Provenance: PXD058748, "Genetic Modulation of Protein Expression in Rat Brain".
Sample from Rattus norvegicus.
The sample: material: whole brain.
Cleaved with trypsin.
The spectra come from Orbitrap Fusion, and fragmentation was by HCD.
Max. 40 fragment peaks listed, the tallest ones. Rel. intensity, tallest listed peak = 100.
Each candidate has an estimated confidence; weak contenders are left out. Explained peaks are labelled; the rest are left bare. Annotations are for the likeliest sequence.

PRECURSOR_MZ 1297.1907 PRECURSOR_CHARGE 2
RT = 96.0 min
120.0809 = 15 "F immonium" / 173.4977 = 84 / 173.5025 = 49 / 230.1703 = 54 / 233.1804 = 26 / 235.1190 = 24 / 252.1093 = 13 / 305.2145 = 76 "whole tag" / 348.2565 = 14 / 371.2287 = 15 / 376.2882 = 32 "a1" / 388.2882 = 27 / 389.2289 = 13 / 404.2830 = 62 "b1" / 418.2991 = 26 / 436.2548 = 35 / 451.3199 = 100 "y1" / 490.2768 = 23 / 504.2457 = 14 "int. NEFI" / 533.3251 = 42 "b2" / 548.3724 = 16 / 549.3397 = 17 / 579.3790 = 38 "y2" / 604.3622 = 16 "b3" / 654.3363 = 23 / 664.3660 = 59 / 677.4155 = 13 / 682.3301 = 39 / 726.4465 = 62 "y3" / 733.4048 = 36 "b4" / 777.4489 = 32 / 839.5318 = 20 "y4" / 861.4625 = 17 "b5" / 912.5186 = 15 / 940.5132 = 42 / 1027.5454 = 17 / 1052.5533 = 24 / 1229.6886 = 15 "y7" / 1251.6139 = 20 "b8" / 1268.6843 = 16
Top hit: (tmtpro)-VEAEQNEFIDQFIFQK(tmtpro)
Probability: 99%
Competing matches: none
Calculated mass: 2592.3721 Da
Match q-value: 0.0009
Precursor neutral mass: 2592.367 Da
Residues whose order the peaks leave open: N6-F8, D10-F12